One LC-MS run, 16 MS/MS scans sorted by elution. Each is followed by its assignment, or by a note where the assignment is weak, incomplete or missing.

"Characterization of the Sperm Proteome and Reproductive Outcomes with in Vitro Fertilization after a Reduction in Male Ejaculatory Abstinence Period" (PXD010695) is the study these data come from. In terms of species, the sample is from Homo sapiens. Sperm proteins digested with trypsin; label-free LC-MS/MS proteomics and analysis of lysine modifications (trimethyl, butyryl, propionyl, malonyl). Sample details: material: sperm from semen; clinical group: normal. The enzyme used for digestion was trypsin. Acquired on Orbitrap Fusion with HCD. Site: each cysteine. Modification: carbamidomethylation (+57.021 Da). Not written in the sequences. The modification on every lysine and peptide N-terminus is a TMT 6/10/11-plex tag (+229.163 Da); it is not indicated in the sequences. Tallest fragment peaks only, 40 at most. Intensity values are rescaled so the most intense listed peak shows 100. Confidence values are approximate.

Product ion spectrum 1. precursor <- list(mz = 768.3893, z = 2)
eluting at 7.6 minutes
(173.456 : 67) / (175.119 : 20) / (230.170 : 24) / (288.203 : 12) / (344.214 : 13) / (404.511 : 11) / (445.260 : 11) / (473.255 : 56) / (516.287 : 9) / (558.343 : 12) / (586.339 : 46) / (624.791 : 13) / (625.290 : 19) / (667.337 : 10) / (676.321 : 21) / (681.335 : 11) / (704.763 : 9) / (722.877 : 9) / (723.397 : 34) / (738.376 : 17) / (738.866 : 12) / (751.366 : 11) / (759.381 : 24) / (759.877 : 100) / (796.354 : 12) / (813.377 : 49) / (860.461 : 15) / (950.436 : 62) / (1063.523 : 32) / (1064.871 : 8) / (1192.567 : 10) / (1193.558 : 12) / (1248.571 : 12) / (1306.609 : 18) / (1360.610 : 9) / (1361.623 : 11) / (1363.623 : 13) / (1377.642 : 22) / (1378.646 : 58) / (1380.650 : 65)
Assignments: 175.12 y(1) | 288.20 y(2) | 516.29 y(4) | 676.32 y(5) | 813.38 y(6) | 950.44 y(7) | 1063.52 y(8) | 1192.57 y(9) | 344.21 b(1) | 473.26 b(2) | 586.34 b(3) | 723.40 b(4) | 860.46 b(5) | 1248.57 b(8) | 624.79 b(8)^2 | 681.34 b(9)^2 | 796.35 y(6)-NH3 | 445.26 a(2) | 558.34 a(3) | 759.38 parent-H2O^2 | 759.88 parent-NH3^2 | 230.17 intact tag | 625.29 b(8)^2+i
Peptide: NEIHHCNNLR
Chance of being right: 99%

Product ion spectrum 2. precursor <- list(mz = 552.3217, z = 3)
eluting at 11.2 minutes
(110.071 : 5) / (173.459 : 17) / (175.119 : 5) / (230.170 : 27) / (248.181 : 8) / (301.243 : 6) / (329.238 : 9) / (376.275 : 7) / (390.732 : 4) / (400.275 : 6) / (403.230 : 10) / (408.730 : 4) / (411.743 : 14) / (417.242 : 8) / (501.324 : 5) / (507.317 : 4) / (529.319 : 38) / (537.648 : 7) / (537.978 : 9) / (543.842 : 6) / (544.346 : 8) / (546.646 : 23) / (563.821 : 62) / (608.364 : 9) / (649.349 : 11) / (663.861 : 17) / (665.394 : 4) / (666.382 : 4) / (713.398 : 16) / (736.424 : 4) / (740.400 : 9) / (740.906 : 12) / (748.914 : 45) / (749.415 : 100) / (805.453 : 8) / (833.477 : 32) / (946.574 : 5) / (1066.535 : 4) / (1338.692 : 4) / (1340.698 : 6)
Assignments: 376.28 y(1) | 507.32 y(2) | 608.36 y(3) | 736.42 y(4) | 833.48 y(5) | 417.24 y(5)^2 | 563.82 y(7)^2 | 663.86 y(9)^2 | 329.24 b(1) | 400.28 b(2) | 529.32 b(3) | 666.38 b(4) | 411.74 b(5)^2 | 408.73 y(5)-NH3^2 | 805.45 b(5)-NH3 | 403.23 b(5)-NH3^2 | 301.24 a(1) | 501.32 a(3) | 546.65 parent-NH3^3 | 110.07 H immonium | 230.17 intact tag
Peptide: VAEHRPQTMK
Chance of being right: 99%

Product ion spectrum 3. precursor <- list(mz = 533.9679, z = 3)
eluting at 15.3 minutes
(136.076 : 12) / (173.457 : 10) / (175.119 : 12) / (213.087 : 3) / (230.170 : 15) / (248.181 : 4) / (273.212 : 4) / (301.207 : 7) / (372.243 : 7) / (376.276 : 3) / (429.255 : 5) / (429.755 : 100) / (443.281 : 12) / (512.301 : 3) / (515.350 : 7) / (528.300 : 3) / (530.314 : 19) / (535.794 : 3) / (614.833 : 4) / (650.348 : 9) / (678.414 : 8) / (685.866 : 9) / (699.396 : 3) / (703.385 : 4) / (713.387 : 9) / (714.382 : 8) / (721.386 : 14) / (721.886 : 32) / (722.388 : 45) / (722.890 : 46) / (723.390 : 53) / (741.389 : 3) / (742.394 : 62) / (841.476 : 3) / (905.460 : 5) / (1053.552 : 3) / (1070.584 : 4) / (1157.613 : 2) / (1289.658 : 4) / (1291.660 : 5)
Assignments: 175.12 y(1) | 429.76 y(4)^2 | 1070.58 y(6) | 535.79 y(6)^2 | 1157.61 y(7) | 614.83 y(8)^2 | 650.35 y(9)^2 | 301.21 b(1) | 372.24 b(2) | 443.28 b(3) | 530.31 b(4) | 742.39 b(6) | 905.46 b(7) | 713.39 b(9)^2 | 515.35 y(2)-NH3 | 678.41 y(3)-NH3 | 841.48 y(4)-NH3 | 1053.55 y(6)-NH3 | 512.30 b(4)-H2O | 273.21 a(1) | 213.09 internal-PD | 136.08 Y immonium | 230.17 intact tag
Peptide: AAASPDYYKR
Chance of being right: 99%

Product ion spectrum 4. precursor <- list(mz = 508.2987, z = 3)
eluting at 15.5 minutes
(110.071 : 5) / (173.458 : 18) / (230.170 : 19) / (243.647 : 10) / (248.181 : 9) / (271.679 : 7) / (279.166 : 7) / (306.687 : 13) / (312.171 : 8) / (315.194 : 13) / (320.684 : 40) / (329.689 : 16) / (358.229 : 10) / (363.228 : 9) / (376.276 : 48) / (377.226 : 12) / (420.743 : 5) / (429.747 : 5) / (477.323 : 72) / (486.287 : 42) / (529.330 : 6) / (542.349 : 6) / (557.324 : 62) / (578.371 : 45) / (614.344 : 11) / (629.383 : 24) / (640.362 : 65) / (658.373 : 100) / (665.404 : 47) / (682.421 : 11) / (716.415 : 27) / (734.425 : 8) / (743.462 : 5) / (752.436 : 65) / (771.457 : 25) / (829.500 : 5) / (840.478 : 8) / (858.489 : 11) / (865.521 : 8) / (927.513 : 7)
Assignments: 376.28 y(1) | 477.32 y(2) | 578.37 y(3) | 665.40 y(4) | 752.44 y(5) | 865.52 y(6) | 358.23 b(2) | 486.29 b(3) | 557.32 b(4) | 658.37 b(5) | 771.46 b(6) | 858.49 b(7) | 734.43 y(5)-H2O | 640.36 b(5)-H2O | 840.48 b(7)-H2O | 927.51 b(8)-H2O | 529.33 a(4) | 743.46 a(6) | 230.17 intact tag
Peptide: GAQATLSSTTK
Chance of being right: 99%

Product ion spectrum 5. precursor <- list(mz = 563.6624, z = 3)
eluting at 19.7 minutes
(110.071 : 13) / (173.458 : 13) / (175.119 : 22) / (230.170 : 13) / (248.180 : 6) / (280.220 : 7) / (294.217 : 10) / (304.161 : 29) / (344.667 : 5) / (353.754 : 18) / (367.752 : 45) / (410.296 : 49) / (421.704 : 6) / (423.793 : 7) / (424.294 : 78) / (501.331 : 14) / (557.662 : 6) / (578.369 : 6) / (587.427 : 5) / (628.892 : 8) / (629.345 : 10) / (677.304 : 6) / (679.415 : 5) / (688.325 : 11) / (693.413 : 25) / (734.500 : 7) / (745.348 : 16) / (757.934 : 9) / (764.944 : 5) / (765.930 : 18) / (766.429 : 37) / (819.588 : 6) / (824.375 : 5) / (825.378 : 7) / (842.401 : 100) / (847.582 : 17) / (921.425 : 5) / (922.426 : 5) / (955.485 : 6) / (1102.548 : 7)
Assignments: 175.12 y(1) | 304.16 y(2) | 688.33 y(6) | 344.67 y(6)^2 | 745.35 y(7) | 842.40 y(8) | 421.70 y(8)^2 | 955.49 y(9) | 1102.55 y(10) | 587.43 b(1) | 294.22 b(1)^2 | 734.50 b(2) | 367.75 b(2)^2 | 847.58 b(3) | 424.29 b(3)^2 | 501.33 b(5)^2 | 578.37 b(7)^2 | 628.89 b(8)^2 | 693.41 b(9)^2 | 757.93 b(10)^2 | 825.38 y(8)-NH3 | 819.59 a(3) | 557.66 parent-H2O^3 | 230.17 intact tag
Peptide: KFLPGPGTEER
Chance of being right: 99%

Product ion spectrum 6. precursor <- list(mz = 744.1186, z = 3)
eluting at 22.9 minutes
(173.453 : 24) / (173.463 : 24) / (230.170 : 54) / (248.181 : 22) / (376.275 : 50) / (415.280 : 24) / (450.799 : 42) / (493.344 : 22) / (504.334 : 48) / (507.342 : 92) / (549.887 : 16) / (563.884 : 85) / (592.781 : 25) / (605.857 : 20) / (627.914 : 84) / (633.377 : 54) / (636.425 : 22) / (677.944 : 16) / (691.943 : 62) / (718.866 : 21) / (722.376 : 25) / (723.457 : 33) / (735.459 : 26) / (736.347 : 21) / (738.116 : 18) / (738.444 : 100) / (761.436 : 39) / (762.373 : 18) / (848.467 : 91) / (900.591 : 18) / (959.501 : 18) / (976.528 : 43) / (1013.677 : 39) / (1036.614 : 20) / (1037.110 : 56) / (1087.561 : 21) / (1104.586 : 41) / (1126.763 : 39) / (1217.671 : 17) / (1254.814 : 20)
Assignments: 376.28 y(1) | 504.33 y(2) | 633.38 y(3) | 761.44 y(4) | 848.47 y(5) | 976.53 y(6) | 1104.59 y(7) | 1217.67 y(8) | 415.28 b(3)^2 | 900.59 b(4) | 450.80 b(4)^2 | 1013.68 b(5) | 507.34 b(5)^2 | 1126.76 b(6) | 563.88 b(6)^2 | 1254.81 b(7) | 627.91 b(7)^2 | 691.94 b(8)^2 | 735.46 b(9)^2 | 959.50 y(6)-NH3 | 1087.56 y(7)-NH3 | 738.12 parent-H2O^3 | 738.44 parent-NH3^3 | 230.17 intact tag
Peptide: IKEALIQQSQEQK
Chance of being right: 99%

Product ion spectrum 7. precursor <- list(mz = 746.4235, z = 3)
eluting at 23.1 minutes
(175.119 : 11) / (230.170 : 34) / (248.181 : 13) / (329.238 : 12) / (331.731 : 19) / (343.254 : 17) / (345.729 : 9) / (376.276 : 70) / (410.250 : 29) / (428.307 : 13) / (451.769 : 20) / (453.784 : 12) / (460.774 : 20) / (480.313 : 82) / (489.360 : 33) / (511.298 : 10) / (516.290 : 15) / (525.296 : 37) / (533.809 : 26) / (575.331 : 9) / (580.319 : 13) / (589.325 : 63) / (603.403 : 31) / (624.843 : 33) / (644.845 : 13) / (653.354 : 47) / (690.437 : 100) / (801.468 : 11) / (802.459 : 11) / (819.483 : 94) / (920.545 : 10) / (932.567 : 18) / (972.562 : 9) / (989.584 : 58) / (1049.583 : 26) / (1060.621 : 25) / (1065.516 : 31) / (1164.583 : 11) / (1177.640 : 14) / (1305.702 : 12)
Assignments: 376.28 y(1) | 489.36 y(2) | 603.40 y(3) | 932.57 y(6) | 989.58 y(7) | 1060.62 y(8) | 343.25 b(1) | 480.31 b(2) | 345.73 b(4)^2 | 410.25 b(5)^2 | 920.55 b(6) | 460.77 b(6)^2 | 1049.58 b(7) | 525.30 b(7)^2 | 1177.64 b(8) | 589.33 b(8)^2 | 624.84 b(9)^2 | 1305.70 b(10) | 653.35 b(10)^2 | 972.56 y(7)-NH3 | 451.77 b(6)-H2O^2 | 516.29 b(7)-H2O^2 | 580.32 b(8)-H2O^2 | 644.85 b(10)-NH3^2 | 230.17 intact tag
Peptide: IHPLETEQAGLESNLK
Chance of being right: 99%

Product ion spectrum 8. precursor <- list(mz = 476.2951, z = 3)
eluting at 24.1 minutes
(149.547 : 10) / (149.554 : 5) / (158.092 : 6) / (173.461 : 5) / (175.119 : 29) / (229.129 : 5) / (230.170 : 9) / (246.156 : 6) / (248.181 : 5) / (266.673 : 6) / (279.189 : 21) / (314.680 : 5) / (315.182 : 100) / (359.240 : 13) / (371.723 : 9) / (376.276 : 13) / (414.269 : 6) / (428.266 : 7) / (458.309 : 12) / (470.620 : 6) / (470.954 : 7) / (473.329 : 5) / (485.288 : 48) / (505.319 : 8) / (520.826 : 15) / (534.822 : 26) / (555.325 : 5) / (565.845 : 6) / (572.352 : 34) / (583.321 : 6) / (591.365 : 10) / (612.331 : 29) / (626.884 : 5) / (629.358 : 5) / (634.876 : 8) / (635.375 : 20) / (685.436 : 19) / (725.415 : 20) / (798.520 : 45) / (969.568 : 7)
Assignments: 175.12 y(1) | 246.16 y(2) | 359.24 y(3) | 458.31 y(4) | 572.35 y(5) | 685.44 y(6) | 798.52 y(7) | 629.36 b(3) | 315.18 b(3)^2 | 371.72 b(4)^2 | 428.27 b(5)^2 | 969.57 b(6) | 485.29 b(6)^2 | 534.82 b(7)^2 | 591.37 b(8)^2 | 626.88 b(9)^2 | 158.09 y(1)-NH3 | 229.13 y(2)-NH3 | 555.33 y(5)-NH3 | 612.33 b(3)-NH3 | 725.42 b(4)-NH3 | 470.62 parent-NH3^3 | 230.17 intact tag | 470.95 parent-NH3^3+i
Peptide: RQDLLNVLAR
Chance of being right: 99%

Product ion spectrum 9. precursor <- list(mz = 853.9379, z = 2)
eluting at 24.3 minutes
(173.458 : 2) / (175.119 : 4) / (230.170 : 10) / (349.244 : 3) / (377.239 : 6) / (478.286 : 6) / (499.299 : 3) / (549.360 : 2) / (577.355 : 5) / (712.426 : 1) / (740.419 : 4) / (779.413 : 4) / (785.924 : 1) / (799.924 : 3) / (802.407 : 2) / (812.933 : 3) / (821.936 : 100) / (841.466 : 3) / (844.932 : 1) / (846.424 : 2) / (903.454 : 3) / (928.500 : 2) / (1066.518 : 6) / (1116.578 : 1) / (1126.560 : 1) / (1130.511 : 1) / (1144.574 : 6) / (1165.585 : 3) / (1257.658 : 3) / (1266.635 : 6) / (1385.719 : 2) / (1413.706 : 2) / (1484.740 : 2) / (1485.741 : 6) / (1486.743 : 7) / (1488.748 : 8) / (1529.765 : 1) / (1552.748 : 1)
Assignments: 175.12 y(1) | 1130.51 y(9) | 377.24 b(1) | 478.29 b(2) | 577.36 b(3) | 740.42 b(4) | 841.47 b(5) | 928.50 b(6) | 1144.57 b(8) | 1257.66 b(9) | 1385.72 b(10) | 499.30 y(4)-CH4SO | 802.41 y(7)-CH4SO | 903.45 y(8)-CH4SO | 1066.52 y(9)-CH4SO | 1165.59 y(10)-CH4SO | 1266.64 y(11)-CH4SO | 1126.56 b(8)-H2O | 349.24 a(1) | 549.36 a(3) | 712.43 a(4) | 1116.58 a(8) | 821.94 parent-CH4SO^2 | 844.93 parent-H2O^2 | 230.17 intact tag
Peptide: FTVYTSSELQM[+15.9949]R
Chance of being right: 99%

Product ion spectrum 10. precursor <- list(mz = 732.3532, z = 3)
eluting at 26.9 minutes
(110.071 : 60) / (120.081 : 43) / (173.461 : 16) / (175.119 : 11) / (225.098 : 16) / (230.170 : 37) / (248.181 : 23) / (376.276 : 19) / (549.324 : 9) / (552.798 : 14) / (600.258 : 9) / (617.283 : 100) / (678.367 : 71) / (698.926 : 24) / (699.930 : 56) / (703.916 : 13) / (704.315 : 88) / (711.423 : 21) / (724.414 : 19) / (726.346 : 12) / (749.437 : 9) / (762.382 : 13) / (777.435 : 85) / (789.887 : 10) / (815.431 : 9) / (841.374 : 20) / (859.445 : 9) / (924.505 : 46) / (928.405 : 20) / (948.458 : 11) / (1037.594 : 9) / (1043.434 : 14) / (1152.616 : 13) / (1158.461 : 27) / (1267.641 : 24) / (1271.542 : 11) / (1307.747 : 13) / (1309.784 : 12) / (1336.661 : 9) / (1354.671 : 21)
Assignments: 175.12 y(1) | 225.10 y(3)^2 | 617.28 y(5) | 704.32 y(6) | 841.37 y(7) | 928.41 y(8) | 1043.43 y(9) | 1158.46 y(10) | 1271.54 y(11) | 549.32 b(3) | 678.37 b(4) | 777.44 b(5) | 924.51 b(6) | 1037.59 b(7) | 1152.62 b(8) | 1267.64 b(9) | 1354.67 b(10) | 789.89 b(12)^2 | 600.26 y(5)-NH3 | 1336.66 b(10)-H2O | 749.44 a(5) | 726.35 parent-H2O^3 | 110.07 H immonium | 120.08 F immonium | 230.17 intact tag
Peptide: AFTEVFLDDSHSPANCR
Chance of being right: 99%

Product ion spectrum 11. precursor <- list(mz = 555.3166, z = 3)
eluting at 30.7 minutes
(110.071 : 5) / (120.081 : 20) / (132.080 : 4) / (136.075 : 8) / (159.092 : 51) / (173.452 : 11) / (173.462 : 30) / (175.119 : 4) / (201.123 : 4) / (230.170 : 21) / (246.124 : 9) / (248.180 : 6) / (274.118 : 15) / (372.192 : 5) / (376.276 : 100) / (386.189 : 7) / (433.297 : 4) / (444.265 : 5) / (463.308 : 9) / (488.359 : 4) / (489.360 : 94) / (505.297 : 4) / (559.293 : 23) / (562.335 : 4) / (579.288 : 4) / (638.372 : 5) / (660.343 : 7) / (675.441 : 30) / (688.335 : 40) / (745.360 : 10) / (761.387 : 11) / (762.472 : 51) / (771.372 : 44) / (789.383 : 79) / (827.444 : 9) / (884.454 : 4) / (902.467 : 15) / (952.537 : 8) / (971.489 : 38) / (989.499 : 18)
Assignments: 376.28 y(1) | 489.36 y(2) | 675.44 y(3) | 762.47 y(4) | 444.27 b(2) | 559.29 b(3) | 688.34 b(4) | 789.38 b(5) | 902.47 b(6) | 989.50 b(7) | 771.37 b(5)-H2O | 884.45 b(6)-H2O | 971.49 b(7)-H2O | 660.34 a(4) | 761.39 a(5) | 201.12 internal-IS | 246.12 internal-SW-CO | 274.12 internal-SW | 159.09 W immonium | 230.17 intact tag
Peptide: DVDETISWIK
Chance of being right: 99%

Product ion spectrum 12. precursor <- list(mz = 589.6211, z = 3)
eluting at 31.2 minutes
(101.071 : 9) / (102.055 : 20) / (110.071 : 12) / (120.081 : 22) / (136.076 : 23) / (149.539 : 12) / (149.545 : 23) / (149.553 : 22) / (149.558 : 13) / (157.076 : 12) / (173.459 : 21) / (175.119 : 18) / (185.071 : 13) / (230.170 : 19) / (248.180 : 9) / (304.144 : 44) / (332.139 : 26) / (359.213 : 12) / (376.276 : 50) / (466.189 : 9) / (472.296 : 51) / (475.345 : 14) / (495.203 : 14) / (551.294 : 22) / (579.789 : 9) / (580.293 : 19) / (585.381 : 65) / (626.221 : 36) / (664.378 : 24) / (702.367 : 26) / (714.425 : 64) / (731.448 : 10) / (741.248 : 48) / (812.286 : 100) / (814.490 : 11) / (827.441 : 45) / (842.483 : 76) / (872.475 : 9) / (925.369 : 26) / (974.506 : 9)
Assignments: 175.12 y(1) | 466.19 y(3) | 626.22 y(4) | 741.25 y(5) | 812.29 y(6) | 925.37 y(7) | 359.21 b(1) | 472.30 b(2) | 585.38 b(3) | 714.43 b(4) | 842.48 b(5) | 814.49 a(5) | 101.07 Q immonium | 102.06 E immonium | 230.17 intact tag
Peptide: ELLEQIADCCMR
Chance of being right: 99%

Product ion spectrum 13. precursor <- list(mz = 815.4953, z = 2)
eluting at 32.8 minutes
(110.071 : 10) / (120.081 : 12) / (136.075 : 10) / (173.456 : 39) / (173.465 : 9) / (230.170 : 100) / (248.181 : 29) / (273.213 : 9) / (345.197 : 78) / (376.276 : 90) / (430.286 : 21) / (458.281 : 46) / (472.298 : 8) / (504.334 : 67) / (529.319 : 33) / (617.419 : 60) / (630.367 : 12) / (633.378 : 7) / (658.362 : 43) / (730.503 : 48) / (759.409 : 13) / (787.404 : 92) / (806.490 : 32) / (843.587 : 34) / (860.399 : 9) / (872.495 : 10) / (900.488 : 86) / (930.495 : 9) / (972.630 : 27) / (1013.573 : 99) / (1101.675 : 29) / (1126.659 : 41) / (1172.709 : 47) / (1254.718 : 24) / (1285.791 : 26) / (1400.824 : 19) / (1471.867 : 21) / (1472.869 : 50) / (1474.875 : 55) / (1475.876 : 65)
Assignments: 376.28 y(1) | 504.33 y(2) | 617.42 y(3) | 730.50 y(4) | 843.59 y(5) | 972.63 y(6) | 1101.68 y(7) | 1172.71 y(8) | 1285.79 y(9) | 345.20 b(1) | 458.28 b(2) | 529.32 b(3) | 658.36 b(4) | 787.40 b(5) | 900.49 b(6) | 1013.57 b(7) | 1126.66 b(8) | 1254.72 b(9) | 430.29 a(2) | 630.37 a(4) | 759.41 a(5) | 872.50 a(6) | 806.49 parent-H2O^2 | 230.17 intact tag
Peptide: DIAEELLLQK
Chance of being right: 99%

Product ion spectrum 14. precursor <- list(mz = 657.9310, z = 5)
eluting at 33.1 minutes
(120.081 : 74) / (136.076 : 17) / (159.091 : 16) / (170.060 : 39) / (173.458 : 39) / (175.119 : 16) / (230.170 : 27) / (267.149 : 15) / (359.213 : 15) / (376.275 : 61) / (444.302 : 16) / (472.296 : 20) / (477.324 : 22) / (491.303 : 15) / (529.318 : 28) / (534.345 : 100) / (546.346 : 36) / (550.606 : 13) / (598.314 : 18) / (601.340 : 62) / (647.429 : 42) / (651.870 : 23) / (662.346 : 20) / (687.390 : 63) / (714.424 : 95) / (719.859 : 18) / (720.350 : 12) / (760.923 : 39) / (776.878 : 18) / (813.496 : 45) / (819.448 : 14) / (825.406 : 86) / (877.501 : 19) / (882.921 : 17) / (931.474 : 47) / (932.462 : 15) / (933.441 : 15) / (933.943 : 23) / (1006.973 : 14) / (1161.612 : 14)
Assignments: 376.28 y(1) | 877.50 y(5) | 120.08 F immonium | 230.17 intact tag
Peptide: SSEM[+15.9949]NVLIPTEGGDFNEFPVPEQFK
Chance of being right: 60%
Competing matches: another sequence or form, probability 40%

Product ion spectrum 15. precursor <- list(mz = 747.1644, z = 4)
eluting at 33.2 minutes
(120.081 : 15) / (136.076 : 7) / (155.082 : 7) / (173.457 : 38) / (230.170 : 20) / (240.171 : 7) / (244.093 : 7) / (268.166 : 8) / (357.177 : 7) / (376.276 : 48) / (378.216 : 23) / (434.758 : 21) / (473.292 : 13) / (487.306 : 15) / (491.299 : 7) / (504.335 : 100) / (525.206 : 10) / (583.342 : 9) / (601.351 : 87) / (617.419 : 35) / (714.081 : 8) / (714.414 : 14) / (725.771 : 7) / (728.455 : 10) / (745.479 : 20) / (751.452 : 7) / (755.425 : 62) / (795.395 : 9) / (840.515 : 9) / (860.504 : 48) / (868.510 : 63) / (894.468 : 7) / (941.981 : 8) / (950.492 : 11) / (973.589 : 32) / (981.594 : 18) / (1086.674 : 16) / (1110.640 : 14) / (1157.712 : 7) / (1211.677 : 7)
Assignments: 376.28 y(1) | 504.34 y(2) | 617.42 y(3) | 745.48 y(4) | 860.50 y(5) | 973.59 y(6) | 1086.67 y(7) | 1157.71 y(8) | 473.29 b(3) | 601.35 b(4) | 755.43 b(6) | 868.51 b(7) | 981.59 b(8) | 1110.64 b(9) | 1211.68 b(10) | 728.46 y(4)-NH3 | 583.34 b(4)-H2O | 840.52 a(7) | 155.08 internal-PG | 244.09 internal-DQ | 268.17 internal-PGL | 357.18 internal-LDQ | 120.08 F immonium | 230.17 intact tag
Peptide: AATQPGLLETFQNNNALLDQIQK
Chance of being right: 99%

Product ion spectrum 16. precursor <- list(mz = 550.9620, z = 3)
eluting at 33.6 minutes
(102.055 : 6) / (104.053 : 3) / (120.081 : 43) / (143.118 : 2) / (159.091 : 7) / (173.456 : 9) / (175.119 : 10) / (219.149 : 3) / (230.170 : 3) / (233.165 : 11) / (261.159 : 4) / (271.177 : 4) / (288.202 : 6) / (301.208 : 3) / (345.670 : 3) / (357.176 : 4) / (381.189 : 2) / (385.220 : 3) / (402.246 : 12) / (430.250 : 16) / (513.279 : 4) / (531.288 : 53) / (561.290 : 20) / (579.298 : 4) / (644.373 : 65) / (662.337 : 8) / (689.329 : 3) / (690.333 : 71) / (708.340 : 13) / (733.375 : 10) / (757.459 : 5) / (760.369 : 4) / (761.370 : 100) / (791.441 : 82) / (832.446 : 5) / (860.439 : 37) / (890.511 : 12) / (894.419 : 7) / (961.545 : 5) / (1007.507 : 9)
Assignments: 175.12 y(1) | 288.20 y(2) | 402.25 y(3) | 531.29 y(4) | 644.37 y(5) | 791.44 y(6) | 890.51 y(7) | 961.55 y(8) | 301.21 b(1) | 430.25 b(2) | 561.29 b(3) | 690.33 b(4) | 761.37 b(5) | 860.44 b(6) | 1007.51 b(7) | 271.18 y(2)-NH3 | 385.22 y(3)-NH3 | 513.28 y(4)-H2O | 662.34 a(4) | 733.38 a(5) | 832.45 a(6) | 233.17 internal-FL-CO | 261.16 internal-FL | 357.18 internal-LEN | 102.06 E immonium | 104.05 M immonium | 120.08 F immonium | 230.17 intact tag
Peptide: AEMEAVFLENLR
Chance of being right: 99%